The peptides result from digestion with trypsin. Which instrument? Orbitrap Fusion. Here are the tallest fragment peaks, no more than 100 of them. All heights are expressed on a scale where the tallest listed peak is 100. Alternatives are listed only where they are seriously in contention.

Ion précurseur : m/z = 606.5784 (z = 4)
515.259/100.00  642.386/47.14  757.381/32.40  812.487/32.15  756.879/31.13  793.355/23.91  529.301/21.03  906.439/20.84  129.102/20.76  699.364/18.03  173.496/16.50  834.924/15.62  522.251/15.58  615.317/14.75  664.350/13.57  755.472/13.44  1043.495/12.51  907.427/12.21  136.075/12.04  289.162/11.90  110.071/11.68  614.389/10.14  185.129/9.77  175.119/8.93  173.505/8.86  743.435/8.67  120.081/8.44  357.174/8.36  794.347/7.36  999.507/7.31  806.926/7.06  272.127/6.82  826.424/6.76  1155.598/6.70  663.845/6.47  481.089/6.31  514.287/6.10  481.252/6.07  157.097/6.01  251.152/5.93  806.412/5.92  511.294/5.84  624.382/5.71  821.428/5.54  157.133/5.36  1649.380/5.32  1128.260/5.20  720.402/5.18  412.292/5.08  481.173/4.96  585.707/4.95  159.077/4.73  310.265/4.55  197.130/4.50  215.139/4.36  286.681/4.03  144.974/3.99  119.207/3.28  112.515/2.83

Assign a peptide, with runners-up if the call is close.
KGTELLLGVDALGLHIYDPENR
Assignment confidence: 0.99

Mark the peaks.
175.119 → y1
289.162 → y2
515.259 → y4
793.355 → y6
906.439 → y7
1043.495 → y8
522.251 → y8 2+
663.845 → y11 2+
699.364 → y12 2+
756.879 → y13 2+
806.412 → y14 2+
834.924 → y15 2+
529.301 → b5
642.386 → b6
755.472 → b7
812.487 → b8
511.294 → b5-H2O
624.382 → b6-H2O
614.389 → a6
129.102 → internal-GV-CO
157.097 → internal-GV
157.133 → internal-AL-CO
159.077 → internal-GT
185.129 → internal-AL
251.152 → internal-LH
272.127 → internal-GVD
110.071 → imm. H
136.075 → imm. Y
757.381 → y13 2+ 13C

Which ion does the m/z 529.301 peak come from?
The ion at m/z 529.301 is b5, corresponding to the first 5 residues (KGTEL), charge 1+.